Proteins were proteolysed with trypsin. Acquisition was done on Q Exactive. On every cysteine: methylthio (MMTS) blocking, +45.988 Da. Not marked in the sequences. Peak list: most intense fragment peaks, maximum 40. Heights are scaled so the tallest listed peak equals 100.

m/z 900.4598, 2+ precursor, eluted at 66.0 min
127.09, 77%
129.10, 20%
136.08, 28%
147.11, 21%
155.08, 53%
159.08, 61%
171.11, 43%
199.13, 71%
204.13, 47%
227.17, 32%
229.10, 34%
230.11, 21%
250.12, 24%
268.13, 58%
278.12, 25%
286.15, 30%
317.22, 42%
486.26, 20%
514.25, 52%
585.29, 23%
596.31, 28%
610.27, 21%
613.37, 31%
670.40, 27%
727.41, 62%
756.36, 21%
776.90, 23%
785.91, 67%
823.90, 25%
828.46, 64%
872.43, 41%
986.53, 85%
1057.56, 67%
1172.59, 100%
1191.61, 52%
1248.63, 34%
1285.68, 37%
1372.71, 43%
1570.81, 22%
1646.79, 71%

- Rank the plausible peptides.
  SAAPTSLDASATGGPAQLGK
Conf.: almost certain
Next best: none

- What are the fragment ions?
  GP-CO internal	127.09
y1-H2O	129.10
y1	147.11
GP internal	155.08
b2	159.08
y2	204.13
b3	230.11
y3	317.22
PTSLD internal	514.25
PTSLDA internal	585.29
y6	613.37
y8	727.41
y17-H2O++	776.90
y17++	785.91
y9	828.46
y11	986.53
y12	1057.56
y13	1172.59
y14	1285.68
y15	1372.71
y17	1570.81

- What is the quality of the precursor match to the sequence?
  Calc. m/z 900.4603, error -0.6 ppm.

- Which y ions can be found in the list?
  y1, y2, y3, y6, y8, y9, y11, y12, y13, y14, y15 and y17.

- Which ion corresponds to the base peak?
  The ion observed at m/z 1172.59 is y13. It represents the last 13 residues (DASATGGPAQLGK), charge 1+.